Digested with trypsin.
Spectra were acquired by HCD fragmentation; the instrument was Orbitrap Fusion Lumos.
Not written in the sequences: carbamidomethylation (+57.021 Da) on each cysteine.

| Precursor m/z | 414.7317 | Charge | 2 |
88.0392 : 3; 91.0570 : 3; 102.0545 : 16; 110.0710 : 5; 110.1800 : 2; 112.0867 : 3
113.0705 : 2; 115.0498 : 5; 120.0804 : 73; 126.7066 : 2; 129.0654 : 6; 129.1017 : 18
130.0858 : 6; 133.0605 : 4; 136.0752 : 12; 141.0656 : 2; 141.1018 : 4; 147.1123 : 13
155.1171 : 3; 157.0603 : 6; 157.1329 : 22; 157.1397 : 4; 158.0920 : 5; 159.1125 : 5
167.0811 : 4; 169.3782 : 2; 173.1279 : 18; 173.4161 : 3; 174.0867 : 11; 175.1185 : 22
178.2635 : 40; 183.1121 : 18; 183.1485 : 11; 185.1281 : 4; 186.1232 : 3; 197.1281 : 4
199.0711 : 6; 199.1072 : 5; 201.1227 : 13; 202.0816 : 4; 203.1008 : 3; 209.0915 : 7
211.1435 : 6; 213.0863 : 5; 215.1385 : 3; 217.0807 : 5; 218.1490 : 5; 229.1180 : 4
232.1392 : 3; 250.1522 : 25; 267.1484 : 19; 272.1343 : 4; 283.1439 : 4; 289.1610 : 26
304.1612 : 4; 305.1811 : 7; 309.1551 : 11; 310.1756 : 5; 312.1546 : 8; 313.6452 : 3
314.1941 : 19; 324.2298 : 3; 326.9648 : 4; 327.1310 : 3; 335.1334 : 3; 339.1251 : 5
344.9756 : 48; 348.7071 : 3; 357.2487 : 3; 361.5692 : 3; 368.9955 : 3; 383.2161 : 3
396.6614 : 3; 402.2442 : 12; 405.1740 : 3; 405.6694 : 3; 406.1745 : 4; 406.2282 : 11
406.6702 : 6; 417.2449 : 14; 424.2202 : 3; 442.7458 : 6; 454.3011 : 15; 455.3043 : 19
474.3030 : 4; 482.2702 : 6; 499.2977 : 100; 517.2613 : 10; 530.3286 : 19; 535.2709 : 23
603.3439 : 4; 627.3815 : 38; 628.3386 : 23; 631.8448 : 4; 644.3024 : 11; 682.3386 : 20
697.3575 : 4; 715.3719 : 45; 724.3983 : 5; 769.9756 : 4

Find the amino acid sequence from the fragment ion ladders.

Precursor: m/z 414.7317; charge: 2+; neutral mass: 827.449 Da.

Reading the y ions from the C-terminus, with water plus a proton (19.018) as the start:
y1 175.1185: +156.1007 = R
y2 232.1392: +57.0207 = G
y3 289.1610: +57.0218 = G
y4 402.2442: +113.0832 = L/I
y5 499.2977: +97.0535 = P
y6 628.3386: +129.0409 = E
y7 715.3719: +87.0333 = S
Step from the final y ion to the whole peptide (MH+): 113.08 = L/I

LSEPLGGR, calculated mass 827.450 Da, is the peptide that was matched. The steps do not tell L from I, so the letters chosen there are not shown by the ladders.

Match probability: 0.99
Explained peaks: 175.1185 y(1) +R | 232.1392 y(2) +G | 289.1610 y(3) +G | 402.2442 y(4) +L | 499.2977 y(5) +P | 250.1522 y(5)^2+ | 628.3386 y(6) +E | 715.3719 y(7) +S | 201.1227 b(2) +LS | 158.0920 y(1)-17 | 272.1343 y(3)-17 | 482.2702 y(5)-17 | 697.3575 y(7)-18 | 183.1121 b(2)-18 | 312.1546 b(3)-18 | 173.1279 a(2) | 102.0545 imm. E | 112.0867 imm. R-17
Probably co-isolated: FFETSAK (2+, m/z 415.21): 147.1123 y(1) | 218.1490 y(2) | 305.1811 y(3) | 406.2282 y(4) | 535.2709 y(5) | 682.3386 y(6)